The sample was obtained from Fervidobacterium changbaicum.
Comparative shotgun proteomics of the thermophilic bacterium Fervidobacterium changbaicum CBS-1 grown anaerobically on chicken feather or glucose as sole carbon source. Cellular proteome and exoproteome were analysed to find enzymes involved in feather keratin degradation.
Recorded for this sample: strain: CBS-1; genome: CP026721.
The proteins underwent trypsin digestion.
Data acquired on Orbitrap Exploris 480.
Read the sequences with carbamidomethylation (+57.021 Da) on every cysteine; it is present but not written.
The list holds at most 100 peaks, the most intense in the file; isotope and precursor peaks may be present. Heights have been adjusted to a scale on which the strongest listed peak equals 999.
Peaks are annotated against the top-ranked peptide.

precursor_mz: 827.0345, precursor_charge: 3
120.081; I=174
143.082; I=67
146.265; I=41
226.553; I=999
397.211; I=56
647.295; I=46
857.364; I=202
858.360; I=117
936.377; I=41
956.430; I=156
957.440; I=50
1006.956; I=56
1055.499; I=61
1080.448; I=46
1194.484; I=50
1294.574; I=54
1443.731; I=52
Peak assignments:
| m/z | ion |
|---|---|
| 120.081 | immonium F |
| 143.082 | b(2) |
| 397.211 | y(3) |
| 857.364 | y(8) |
| 858.360 | y(8) isotope |
| 956.430 | y(9) |
| 957.440 | y(9) isotope |
| 1055.499 | y(10) |
| 1194.484 | b(11) |
First choice: AAFDYAM[+15.9949]DHGVVMVVSSGNDYSK
Chance of being right: 0.80
Next best: AAFDYAMDHGVVM[+15.9949]VVSSGNDYSK [0.10]
Positional isomers that this scan does not fully resolve.
Protein: Peptidase S8 (CBS1_04240, A0ABX5QRB4); Position in protein: 302-324; Protein's organism: Fervidobacterium changbaicum; Observed mass: 2478.082 Da